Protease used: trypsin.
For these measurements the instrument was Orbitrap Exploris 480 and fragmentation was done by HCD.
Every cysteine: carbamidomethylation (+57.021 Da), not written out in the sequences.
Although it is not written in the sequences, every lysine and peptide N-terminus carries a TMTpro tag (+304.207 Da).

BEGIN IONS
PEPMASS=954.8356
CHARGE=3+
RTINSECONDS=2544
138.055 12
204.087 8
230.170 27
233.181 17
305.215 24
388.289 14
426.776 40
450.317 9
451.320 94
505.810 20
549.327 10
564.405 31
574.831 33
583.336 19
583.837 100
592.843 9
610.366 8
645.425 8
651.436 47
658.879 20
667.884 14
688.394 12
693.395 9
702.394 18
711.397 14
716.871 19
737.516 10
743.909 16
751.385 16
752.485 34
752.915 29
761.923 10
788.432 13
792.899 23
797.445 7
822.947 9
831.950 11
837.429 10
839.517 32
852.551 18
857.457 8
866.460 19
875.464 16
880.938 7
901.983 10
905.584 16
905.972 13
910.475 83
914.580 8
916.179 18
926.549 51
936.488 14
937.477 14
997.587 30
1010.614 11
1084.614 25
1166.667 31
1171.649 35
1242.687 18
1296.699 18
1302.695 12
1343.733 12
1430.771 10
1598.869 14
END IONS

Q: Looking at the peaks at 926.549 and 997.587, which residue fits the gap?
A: A gap of 71.038 fits alanine (A), residue mass 71.037.

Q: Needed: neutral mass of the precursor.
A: 2861.485 Da; that is (m/z − 1.00728) times 3.

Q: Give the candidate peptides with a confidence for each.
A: KDASSS[Phospho]PASTASSASSTSLK
ID confidence: 0.98

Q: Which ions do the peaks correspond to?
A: 305.215 intact tag, 426.776 b2++, 451.320 y1, 505.810 b4++, 549.327 b5++, 564.405 y2, 583.837 b6-H3PO4++, 651.436 y3, 667.884 b8-H3PO4++, 711.397 b9-H3PO4++, 716.871 b8++, 737.516 b1, 751.385 b9-H2O++, 752.485 y4, 761.923 b10-H3PO4++, 797.445 b11-H3PO4++, 837.429 b11-H2O++, 839.517 y5, 852.551 b2, 880.938 b12-H2O++, 926.549 y6, 997.587 y7, 1010.614 b4, 1084.614 y8, 1166.667 b6-H3PO4, 1171.649 y9, 1242.687 y10, 1343.733 y11, 1430.771 y12, 1598.869 y14